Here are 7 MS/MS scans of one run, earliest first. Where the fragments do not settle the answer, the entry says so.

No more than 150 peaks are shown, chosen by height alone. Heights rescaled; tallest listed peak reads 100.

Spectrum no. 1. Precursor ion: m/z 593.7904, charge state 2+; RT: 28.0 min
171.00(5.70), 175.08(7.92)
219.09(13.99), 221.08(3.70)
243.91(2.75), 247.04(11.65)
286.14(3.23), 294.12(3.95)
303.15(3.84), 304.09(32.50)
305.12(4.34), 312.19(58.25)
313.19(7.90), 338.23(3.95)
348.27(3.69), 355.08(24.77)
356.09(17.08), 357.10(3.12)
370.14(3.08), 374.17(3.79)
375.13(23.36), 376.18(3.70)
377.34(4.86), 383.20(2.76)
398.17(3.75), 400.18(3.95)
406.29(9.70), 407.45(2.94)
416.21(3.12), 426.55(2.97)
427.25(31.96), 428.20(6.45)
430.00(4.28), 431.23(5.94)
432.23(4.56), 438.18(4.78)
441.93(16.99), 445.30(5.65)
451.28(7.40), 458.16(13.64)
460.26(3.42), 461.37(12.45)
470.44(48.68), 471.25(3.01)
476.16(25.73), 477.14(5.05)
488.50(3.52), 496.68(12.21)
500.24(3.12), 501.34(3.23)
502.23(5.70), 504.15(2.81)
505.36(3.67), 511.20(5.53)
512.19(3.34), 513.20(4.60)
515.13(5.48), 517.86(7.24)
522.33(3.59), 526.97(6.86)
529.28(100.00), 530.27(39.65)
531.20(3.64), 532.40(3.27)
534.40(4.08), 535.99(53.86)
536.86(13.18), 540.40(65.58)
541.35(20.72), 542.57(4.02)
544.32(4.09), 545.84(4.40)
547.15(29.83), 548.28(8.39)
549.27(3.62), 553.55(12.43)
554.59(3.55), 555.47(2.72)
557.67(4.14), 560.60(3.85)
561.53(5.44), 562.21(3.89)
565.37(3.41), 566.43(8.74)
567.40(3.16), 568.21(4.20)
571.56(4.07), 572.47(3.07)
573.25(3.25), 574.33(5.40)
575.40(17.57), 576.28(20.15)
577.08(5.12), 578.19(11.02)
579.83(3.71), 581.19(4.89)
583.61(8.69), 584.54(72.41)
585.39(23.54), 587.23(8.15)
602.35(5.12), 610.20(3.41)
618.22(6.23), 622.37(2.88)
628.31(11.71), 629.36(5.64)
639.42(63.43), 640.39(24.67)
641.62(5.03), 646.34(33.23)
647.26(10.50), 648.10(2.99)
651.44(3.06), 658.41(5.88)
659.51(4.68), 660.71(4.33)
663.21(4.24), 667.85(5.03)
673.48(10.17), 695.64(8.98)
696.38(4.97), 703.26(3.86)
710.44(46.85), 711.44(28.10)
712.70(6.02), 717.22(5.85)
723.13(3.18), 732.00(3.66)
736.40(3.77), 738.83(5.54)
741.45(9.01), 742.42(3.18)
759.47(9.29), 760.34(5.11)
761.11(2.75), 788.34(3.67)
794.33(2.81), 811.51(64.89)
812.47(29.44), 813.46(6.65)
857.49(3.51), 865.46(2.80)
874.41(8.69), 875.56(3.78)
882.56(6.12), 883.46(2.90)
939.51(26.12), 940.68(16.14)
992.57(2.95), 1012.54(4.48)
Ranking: {"DMGATAVIDHR via the M+1 peak": "near certain"}
Theoretical neutral mass: 1184.5608 Da
Measured neutral mass: 1185.566 Da (M+1 peak)
Peaks accounted for:
* 529.28 = b6-H2O
* 584.54 = precursor-H2O²⁺
* 540.40 = y4
* 811.51 = y7
* 639.42 = y5
* 312.19 = y2
* 535.99 = y10²⁺
* 470.44 = y9²⁺
* 710.44 = y6
* 530.27 = b6-H2O 13C
* 646.34 = b7
* 304.09 = b3
* 427.25 = y3
* 547.15 = b6
* 812.47 = y7 13C
* 711.44 = y6 13C
* 939.51 = y9
* 476.16 = b5
* 640.39 = y5 13C
* 375.13 = b4
* 541.35 = y4 13C
* 441.93 = y8²⁺
* 940.68 = y9 13C
* 219.09 = a2
* 458.16 = b5-H2O
* 628.31 = b7-H2O
* 247.04 = b2
* 647.26 = b7 13C
* 406.29 = y7²⁺
* 759.47 = b8
* 741.45 = b8-H2O
* 874.41 = b9
* 548.28 = b6 13C
* 175.08 = y1
* 428.20 = y3 13C
* 882.56 = y8
* 629.36 = b7-H2O 13C
* 760.34 = b8 13C
* 477.14 = b5 13C
* 875.56 = b9 13C
* 376.18 = b4 13C
* 522.33 = y4-H2O
* 286.14 = b3-H2O
* 742.42 = b8-H2O 13C
* 883.46 = y8 13C
* 622.37 = y5-NH3
* 865.46 = y8-NH3

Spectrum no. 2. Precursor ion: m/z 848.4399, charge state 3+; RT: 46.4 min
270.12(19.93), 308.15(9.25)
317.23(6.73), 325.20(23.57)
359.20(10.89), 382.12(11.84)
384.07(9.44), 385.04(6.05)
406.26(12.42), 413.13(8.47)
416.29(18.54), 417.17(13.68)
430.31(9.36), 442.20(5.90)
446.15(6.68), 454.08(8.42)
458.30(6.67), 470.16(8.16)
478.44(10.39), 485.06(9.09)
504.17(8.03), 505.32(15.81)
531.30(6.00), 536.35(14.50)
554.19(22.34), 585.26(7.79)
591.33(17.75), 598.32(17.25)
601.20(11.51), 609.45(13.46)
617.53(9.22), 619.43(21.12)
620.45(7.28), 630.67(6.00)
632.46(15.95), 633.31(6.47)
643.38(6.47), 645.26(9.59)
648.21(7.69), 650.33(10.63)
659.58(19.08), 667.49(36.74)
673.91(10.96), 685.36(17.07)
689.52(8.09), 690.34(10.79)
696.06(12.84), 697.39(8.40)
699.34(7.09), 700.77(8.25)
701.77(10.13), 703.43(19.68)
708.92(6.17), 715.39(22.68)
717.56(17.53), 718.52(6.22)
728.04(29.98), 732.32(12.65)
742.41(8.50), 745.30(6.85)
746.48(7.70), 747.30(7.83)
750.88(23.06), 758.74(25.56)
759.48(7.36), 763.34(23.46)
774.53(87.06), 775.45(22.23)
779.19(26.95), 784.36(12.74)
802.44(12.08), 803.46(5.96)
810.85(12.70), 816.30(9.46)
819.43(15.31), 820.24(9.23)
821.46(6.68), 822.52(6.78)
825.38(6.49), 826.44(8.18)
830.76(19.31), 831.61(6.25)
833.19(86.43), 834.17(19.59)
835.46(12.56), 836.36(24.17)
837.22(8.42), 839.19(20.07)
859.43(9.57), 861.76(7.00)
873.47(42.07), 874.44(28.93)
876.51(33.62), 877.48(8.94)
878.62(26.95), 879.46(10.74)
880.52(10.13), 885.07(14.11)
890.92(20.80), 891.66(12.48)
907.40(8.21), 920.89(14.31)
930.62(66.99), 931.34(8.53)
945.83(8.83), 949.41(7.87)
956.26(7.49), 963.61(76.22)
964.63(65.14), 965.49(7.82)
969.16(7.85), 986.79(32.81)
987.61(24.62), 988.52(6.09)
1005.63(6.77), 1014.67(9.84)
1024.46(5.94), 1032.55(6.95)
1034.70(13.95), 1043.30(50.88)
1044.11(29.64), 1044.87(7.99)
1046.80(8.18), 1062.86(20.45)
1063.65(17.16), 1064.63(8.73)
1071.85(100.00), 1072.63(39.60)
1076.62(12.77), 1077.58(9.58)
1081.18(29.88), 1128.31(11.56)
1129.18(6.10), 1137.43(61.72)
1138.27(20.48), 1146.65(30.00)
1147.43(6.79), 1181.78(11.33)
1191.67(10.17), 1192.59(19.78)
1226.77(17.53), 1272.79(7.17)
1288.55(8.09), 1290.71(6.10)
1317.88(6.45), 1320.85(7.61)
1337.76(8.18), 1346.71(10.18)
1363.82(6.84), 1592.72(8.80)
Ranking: {"LGVMGGTFDPIHHGHLVAASEVAAR via the M+1 peak": "near certain"}
Theoretical neutral mass: 2541.2911 Da
Protein: Probable nicotinate-nucleotide adenylyltransferase (nadD, A0A9X5LTU7)
Measured neutral mass: 2542.298 Da (M+1 peak)
Peaks accounted for:
* 1071.85 = y21²⁺
* 774.53 = y8
* 833.19 = y16²⁺
* 1137.43 = y22²⁺
* 1043.30 = y20²⁺
* 873.47 = y9
* 986.79 = y10
* 728.04 = y14²⁺
* 874.44 = y9 13C
* 779.19 = b15²⁺
* 878.62 = b9
* 987.61 = y10 13C
* 763.34 = b8
* 775.45 = y8 13C
* 703.43 = y7
* 659.58 = y13²⁺
* 416.29 = y4
* 598.32 = b7-H2O
* 632.46 = y6
* 920.89 = b18²⁺
* 885.07 = b17²⁺
* 835.46 = b16²⁺
* 879.46 = b9 13C
* 1014.67 = y19²⁺
* 956.26 = b19²⁺
* 1005.63 = y19-H2O²⁺
* 317.23 = y3
* 458.30 = b5
* 633.31 = y6 13C
* 1317.88 = y13

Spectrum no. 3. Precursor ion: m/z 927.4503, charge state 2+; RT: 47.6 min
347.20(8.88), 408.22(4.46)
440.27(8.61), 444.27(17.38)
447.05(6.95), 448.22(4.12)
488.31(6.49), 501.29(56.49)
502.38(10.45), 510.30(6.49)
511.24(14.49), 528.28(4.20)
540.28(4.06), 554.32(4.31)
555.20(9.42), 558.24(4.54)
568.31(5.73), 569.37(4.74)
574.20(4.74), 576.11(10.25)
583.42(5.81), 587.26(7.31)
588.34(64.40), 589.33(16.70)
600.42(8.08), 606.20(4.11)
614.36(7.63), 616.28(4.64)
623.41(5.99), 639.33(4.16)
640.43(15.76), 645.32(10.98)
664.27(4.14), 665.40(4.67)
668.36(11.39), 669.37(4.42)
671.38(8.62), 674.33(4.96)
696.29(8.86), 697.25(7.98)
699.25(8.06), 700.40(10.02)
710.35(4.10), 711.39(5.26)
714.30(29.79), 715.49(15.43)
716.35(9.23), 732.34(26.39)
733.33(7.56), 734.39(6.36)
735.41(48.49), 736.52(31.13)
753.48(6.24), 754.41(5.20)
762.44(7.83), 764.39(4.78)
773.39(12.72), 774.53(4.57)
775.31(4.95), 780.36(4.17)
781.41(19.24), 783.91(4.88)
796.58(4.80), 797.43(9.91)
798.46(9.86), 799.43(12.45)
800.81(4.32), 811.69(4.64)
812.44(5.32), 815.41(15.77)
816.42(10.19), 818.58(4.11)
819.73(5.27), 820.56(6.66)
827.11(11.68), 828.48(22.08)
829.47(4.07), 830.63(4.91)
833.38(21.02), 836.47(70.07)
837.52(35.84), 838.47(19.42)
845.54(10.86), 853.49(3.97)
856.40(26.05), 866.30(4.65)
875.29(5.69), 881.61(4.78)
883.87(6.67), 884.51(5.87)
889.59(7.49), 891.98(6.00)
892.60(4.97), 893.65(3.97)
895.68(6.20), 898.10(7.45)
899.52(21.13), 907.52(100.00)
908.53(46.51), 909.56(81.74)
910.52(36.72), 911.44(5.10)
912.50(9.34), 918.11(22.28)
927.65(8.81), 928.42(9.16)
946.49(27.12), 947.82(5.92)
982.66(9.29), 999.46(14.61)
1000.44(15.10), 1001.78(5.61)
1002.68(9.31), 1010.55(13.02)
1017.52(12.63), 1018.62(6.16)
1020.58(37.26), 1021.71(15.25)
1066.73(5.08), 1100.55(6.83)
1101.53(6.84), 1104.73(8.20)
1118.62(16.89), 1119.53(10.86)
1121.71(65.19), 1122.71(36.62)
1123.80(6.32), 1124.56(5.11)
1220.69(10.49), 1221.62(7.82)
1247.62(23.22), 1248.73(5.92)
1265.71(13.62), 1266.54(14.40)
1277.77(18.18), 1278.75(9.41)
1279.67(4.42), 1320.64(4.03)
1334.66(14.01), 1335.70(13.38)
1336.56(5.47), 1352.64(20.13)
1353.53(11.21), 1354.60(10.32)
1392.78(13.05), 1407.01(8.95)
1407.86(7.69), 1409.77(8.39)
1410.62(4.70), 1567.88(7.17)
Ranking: {"GTQC(+57.02)EGVTLATFSGPTAR via the M+1 peak": "near certain"}
Theoretical neutral mass: 1851.8785 Da
Measured neutral mass: 1852.886 Da (M+1 peak)
Peaks accounted for:
* 907.52 = y9
* 836.47 = y8
* 1121.71 = y11
* 588.34 = y6
* 501.29 = y5
* 735.41 = y7
* 908.53 = y9 13C
* 1020.58 = y10
* 1122.71 = y11 13C
* 837.52 = y8 13C
* 714.30 = b7-H2O
* 946.49 = b9
* 732.34 = b7
* 1247.62 = b12-H2O
* 918.11 = precursor-H2O²⁺
* 833.38 = b8
* 1352.64 = b13
* 1277.77 = y13
* 444.27 = y4
* 1118.62 = b11
* 589.33 = y6 13C
* 815.41 = b8-H2O
* 715.49 = b7-H2O 13C
* 1021.71 = y10 13C
* 1000.44 = b10-NH3
* 999.46 = b10-H2O
* 1334.66 = b13-H2O
* 1265.71 = b12
* 1335.70 = b13-H2O 13C
* 1017.52 = b10
* 1353.53 = b13 13C
* 1119.53 = b11 13C
* 1220.69 = y12
* 502.38 = y5 13C
* 576.11 = b5
* 1278.75 = y13 13C
* 347.20 = y3
* 1409.77 = b14
* 1221.62 = y12 13C
* 733.33 = b7 13C
* 1101.53 = b11-NH3
* 1100.55 = b11-H2O
* 1018.62 = b10 13C
* 783.91 = y15²⁺
* 1410.62 = b14 13C
* 616.28 = b6-NH3
* 558.24 = b5-H2O
* 639.33 = y13²⁺

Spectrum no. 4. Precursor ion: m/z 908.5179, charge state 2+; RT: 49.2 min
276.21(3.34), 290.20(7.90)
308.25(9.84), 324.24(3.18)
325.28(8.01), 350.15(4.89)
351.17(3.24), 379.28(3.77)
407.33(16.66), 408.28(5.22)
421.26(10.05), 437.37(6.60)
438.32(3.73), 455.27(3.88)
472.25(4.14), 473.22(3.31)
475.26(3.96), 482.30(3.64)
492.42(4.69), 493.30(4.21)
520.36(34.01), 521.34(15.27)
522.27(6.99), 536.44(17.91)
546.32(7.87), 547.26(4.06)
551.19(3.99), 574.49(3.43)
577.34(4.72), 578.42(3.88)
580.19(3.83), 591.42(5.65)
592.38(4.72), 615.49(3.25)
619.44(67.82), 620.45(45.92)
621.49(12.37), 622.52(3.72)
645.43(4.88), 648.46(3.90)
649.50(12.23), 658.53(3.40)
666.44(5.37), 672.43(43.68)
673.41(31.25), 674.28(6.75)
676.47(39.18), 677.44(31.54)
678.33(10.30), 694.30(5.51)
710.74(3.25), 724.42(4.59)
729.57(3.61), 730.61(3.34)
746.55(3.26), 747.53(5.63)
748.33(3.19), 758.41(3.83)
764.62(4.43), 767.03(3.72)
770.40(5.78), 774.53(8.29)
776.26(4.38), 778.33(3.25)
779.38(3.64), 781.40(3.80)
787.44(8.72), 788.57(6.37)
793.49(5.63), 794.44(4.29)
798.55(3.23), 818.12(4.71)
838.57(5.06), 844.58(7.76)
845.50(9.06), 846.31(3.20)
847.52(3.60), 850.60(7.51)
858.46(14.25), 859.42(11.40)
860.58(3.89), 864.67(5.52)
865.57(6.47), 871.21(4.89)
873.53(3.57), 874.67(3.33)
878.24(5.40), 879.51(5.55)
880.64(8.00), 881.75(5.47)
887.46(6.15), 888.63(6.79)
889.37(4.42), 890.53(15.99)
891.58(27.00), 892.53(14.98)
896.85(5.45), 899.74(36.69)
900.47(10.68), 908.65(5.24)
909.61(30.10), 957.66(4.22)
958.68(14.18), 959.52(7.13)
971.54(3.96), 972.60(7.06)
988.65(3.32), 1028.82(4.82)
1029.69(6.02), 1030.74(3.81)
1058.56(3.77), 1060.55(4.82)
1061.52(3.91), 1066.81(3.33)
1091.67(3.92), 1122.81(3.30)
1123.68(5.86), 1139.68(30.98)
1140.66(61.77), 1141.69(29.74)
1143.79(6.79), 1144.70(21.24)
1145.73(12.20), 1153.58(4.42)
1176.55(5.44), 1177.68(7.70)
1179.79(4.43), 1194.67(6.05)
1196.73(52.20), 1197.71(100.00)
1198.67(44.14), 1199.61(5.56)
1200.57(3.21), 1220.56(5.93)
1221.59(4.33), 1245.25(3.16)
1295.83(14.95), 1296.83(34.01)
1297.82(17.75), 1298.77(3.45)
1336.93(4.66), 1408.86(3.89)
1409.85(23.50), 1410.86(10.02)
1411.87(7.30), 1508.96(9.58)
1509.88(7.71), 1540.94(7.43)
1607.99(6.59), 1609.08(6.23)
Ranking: {"HAVVLVGPALADGPIETR via the M+1 peak": "near certain"}
Theoretical neutral mass: 1814.0050 Da
Protein: Tetrapyrrole methylase, putative precorrin-3 methylase, CbiF (H641_08797, U1GEG9)
Measured neutral mass: 1815.021 Da (M+1 peak)
Peaks accounted for:
* 619.44 = b6
* 1196.73 = y12
* 672.43 = y6
* 676.47 = b7
* 520.36 = b5
* 1139.68 = y11
* 1297.82 = b14
* 407.33 = b4
* 521.34 = b5 13C
* 1295.83 = y13
* 858.46 = y8
* 649.50 = b14²⁺
* 308.25 = b3
* 787.44 = y7
* 290.20 = b3-H2O
* 844.58 = b9
* 1143.79 = b12
* 591.42 = a6
* 408.28 = b4 13C
* 1028.82 = b11
* 492.42 = a5
* 957.66 = b10
* 971.54 = y9
* 1408.86 = y14
* 379.28 = a4
* 1298.77 = b14 13C
* 658.53 = b7-H2O
* 276.21 = y2
* 615.49 = y5

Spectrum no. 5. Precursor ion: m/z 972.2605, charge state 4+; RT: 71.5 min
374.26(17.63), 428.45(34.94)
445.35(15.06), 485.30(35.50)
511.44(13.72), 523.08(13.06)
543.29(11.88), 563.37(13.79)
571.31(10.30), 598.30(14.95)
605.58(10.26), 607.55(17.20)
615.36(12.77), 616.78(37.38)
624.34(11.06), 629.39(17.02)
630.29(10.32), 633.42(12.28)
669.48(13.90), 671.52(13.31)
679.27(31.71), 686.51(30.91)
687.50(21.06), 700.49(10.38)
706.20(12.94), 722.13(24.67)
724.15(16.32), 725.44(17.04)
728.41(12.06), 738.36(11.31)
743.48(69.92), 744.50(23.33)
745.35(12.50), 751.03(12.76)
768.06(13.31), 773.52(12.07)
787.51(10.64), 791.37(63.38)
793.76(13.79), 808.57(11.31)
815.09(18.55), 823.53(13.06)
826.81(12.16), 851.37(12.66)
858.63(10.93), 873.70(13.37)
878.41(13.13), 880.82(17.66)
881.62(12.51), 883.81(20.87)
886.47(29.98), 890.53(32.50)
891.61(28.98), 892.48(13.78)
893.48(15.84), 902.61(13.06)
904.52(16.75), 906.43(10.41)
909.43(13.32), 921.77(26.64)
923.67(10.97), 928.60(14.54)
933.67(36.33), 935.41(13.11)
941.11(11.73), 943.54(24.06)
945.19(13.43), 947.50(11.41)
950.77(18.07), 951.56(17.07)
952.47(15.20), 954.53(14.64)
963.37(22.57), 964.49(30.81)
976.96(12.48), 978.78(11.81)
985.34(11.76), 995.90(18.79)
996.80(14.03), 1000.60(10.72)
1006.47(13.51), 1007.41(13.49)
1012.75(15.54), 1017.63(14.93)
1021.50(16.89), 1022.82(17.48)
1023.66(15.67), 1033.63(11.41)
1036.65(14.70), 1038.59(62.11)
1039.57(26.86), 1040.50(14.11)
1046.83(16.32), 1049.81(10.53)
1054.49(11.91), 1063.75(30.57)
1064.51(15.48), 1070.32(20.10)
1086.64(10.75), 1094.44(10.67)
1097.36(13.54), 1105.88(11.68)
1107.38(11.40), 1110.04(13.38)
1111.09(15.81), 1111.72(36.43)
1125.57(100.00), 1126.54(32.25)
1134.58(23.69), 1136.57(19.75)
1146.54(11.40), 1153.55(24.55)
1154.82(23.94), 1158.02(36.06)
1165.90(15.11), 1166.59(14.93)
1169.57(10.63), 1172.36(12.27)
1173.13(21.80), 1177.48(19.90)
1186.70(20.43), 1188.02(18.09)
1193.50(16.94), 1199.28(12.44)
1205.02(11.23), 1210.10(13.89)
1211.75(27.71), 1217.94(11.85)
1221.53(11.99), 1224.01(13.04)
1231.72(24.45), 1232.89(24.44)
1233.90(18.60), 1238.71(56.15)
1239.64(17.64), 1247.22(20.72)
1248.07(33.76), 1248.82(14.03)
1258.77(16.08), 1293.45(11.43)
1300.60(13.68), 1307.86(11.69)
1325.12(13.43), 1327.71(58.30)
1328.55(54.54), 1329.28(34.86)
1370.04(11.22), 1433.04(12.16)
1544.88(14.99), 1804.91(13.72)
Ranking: {"LKVTVNDVAYDVDVDVDKTPN(+0.98)APLAPIMFGGGSGPALK via the M+1 peak": "long shot", "LKVTVN(+0.98)DVAYDVDVDVDKTPNAPLAPIMFGGGSGPALK via the M+1 peak": "long shot", "LKVTVNDVAYDVDVDVDKTPNAPLAPIMFGGGSGPALK via the M+2 peak": "long shot"}
Either deamidation, or the instrument picked a heavier isotope.
Protein: Biotin carboxyl carrier protein of methylmalonyl-CoA:Pyruvate transcarboxylase (H641_04598, U1GJH0)
Measured neutral mass: 3885.013 Da (M+1 peak)
Peaks accounted for for the first candidate:
* 743.48 = y9
* 1327.71 = b25²⁺
* 485.30 = y5
* 428.45 = y4
* 890.53 = y10
* 686.51 = y8
* 1231.72 = y13
* 1134.58 = y12
* 744.50 = y9 13C
* 629.39 = y7
* 1021.50 = y11
* 1094.44 = b20²⁺

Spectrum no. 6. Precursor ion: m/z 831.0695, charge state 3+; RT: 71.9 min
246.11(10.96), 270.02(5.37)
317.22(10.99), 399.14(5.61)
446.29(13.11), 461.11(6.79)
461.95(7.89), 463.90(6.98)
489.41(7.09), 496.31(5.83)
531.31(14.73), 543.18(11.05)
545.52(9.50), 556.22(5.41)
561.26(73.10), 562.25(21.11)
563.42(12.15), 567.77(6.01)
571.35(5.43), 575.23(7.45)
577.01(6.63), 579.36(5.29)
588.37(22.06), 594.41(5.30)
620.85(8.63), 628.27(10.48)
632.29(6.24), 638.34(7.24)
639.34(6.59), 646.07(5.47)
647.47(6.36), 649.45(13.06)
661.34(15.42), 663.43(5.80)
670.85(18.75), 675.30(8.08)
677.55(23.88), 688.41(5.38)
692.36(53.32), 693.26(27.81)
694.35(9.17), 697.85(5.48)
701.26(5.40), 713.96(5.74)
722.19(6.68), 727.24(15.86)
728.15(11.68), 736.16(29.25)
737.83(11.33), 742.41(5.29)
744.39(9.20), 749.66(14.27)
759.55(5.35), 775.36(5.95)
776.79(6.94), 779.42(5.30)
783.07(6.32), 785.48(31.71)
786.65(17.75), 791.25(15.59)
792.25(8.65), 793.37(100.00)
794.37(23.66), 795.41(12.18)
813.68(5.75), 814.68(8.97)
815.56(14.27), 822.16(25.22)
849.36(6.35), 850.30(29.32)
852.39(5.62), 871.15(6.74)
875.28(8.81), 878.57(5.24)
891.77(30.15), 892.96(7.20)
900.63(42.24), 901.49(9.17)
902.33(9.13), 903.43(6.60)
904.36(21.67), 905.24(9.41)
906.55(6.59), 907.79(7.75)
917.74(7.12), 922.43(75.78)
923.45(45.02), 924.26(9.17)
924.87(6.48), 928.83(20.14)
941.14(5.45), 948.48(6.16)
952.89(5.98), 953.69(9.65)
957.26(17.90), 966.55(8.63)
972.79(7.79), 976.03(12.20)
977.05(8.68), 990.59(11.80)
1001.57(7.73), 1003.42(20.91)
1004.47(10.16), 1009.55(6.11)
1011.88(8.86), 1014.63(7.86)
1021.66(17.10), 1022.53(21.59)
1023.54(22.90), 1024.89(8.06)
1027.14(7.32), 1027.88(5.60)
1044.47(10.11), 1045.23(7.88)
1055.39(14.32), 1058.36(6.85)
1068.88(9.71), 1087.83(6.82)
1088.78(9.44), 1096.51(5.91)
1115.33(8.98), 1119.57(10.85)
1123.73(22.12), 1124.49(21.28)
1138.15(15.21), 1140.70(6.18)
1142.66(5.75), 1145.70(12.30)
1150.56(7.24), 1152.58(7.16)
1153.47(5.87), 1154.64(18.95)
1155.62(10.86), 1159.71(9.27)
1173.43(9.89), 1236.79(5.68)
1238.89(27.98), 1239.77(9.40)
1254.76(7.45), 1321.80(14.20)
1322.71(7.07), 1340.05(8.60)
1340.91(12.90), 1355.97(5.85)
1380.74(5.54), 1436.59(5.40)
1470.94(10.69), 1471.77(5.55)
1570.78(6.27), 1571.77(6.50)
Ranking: {"AILSEYN(+0.98)HPLVTMVETMDEAAR": "likely"}
Measured neutral mass: 2490.187 Da
Peaks accounted for:
* 793.37 = y7
* 922.43 = y8
* 561.26 = y5
* 692.36 = y6
* 923.45 = y8 13C
* 900.63 = b16²⁺
* 785.48 = b14²⁺
* 891.77 = b16-H2O²⁺
* 850.30 = b15²⁺ or y15²⁺
* 736.16 = b13²⁺
* 693.26 = y6 13C
* 794.37 = y7 13C
* 1023.54 = b18²⁺
* 1123.73 = b20²⁺
* 562.25 = y5 13C
* 661.34 = b12-H2O²⁺
* 446.29 = y4
* 317.22 = y3
* 246.11 = y2
* 675.30 = y6-NH3
* 1152.58 = y10
* 1153.47 = y10 13C
* 496.31 = b5-H2O

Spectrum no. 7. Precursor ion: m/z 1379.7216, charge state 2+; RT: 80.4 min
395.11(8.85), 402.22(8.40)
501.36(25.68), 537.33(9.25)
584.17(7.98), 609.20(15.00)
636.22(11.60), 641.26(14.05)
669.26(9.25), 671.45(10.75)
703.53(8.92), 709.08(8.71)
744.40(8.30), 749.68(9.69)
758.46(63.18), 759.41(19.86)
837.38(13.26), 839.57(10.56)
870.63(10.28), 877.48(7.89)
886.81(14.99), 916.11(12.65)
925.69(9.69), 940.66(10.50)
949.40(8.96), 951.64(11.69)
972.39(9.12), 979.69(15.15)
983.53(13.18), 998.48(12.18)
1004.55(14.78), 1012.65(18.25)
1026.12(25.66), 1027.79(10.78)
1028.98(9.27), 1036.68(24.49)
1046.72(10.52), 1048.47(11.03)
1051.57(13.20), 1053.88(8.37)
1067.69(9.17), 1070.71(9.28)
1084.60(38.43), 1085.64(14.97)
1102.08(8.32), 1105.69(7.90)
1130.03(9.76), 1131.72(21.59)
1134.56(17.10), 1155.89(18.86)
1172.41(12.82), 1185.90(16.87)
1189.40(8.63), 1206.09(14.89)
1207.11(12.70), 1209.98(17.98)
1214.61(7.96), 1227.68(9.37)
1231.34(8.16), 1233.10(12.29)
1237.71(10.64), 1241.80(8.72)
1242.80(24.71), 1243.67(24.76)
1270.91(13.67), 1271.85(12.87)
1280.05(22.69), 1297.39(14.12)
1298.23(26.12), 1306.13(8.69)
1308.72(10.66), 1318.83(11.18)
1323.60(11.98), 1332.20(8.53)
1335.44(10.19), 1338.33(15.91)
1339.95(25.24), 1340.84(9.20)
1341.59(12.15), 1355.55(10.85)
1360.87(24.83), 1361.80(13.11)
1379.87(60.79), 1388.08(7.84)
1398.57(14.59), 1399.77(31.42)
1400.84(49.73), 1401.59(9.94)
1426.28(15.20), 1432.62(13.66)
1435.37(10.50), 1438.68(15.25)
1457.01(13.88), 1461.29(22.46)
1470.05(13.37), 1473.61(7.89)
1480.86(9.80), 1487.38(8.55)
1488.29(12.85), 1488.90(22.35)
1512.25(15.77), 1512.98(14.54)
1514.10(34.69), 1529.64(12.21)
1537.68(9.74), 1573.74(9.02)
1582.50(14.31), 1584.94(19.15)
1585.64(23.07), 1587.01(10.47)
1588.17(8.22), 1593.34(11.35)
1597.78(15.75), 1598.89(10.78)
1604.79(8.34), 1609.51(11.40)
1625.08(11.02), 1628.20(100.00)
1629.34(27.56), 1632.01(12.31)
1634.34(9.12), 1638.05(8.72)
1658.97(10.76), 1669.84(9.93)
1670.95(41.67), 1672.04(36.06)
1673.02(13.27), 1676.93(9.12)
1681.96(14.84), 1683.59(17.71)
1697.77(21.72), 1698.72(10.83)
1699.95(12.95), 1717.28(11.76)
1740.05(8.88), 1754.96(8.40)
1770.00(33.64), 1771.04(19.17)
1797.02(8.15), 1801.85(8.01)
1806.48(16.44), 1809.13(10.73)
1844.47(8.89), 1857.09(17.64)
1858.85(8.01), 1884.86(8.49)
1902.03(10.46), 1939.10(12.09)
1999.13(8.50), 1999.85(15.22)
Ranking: {"TTVDQVENTVSAIEDAGGLVSGIVLNR via the M+1 peak": "likely", "TTVDQVEN(+0.98)TVSAIEDAGGLVSGIVLNR": "long shot"}
Either deamidation, or the instrument picked a heavier isotope.
Protein: Capsular exopolysaccharide biosynthesis protein (H641_07747, U1F9K1)
Measured neutral mass: 2757.429 Da (M+1 peak)
Peaks accounted for for the first candidate:
* 758.46 = y7
* 1670.95 = y17
* 1084.60 = y11
* 1672.04 = y17 13C
* 1770.00 = y18
* 1399.77 = y14
* 501.36 = y4
* 759.41 = y7 13C
* 1771.04 = y18 13C
* 1085.64 = y11 13C
* 1512.98 = y15
* 671.45 = y6
* 839.57 = y8-H2O
* 1227.68 = b12-H2O
* 402.22 = y3

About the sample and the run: Material from Cutibacterium granulosum DSM 20700 was analysed. The digest was prepared with trypsin. Acquisition details: instrument Orbitrap Fusion Lumos, fragmentation CID. Fragment masses are of low resolution, good to about 0.5 m/z.